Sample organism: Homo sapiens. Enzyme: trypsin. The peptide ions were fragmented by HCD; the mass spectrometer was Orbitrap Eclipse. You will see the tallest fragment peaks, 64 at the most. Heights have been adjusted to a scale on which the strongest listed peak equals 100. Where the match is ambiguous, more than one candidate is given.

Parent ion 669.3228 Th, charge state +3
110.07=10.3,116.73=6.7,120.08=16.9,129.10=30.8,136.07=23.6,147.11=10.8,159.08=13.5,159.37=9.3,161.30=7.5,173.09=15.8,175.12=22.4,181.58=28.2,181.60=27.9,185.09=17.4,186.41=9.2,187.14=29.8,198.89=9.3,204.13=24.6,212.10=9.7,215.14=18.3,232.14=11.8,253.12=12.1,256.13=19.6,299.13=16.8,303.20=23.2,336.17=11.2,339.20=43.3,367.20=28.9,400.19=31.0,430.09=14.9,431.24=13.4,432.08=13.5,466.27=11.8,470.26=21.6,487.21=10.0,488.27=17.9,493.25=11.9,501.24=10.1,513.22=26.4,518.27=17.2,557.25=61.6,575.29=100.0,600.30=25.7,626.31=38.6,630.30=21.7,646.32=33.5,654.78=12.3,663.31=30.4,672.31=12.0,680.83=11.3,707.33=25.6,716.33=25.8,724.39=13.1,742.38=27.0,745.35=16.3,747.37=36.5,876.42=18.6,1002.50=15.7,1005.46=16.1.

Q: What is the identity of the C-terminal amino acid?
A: R, that is, arginine.

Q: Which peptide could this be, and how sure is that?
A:
1) RAGN[Deamidated]SLAASTAEETAGSAQGR, probable

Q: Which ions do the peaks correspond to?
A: y1 (175.12), y2 (232.14), y4 (431.24), y5 (518.27), y6 (575.29), y7 (646.32), y8 (747.37), y9 (876.42), y10 (1005.46), b4 (400.19), b6 (600.30), b7^2+ (336.17), b8 (742.38), b13^2+ (630.30), b14^2+ (680.83), b15^2+ (716.33), y5-NH3 (501.24), b12-NH3^2+ (557.25), b14-NH3^2+ (672.31), b15-H2O^2+ (707.33), precursor-H2O^3+ (663.31), internal AS (159.08), internal TA (173.09)

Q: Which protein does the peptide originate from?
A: Laminin subunit beta-2 (LAMB2, P55268), residues 1674 to 1694.

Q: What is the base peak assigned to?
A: The ion y6 accounts for m/z 575.29: the last 6 residues (GSAQGR), charge 1+.

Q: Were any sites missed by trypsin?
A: 1 altogether: after R1.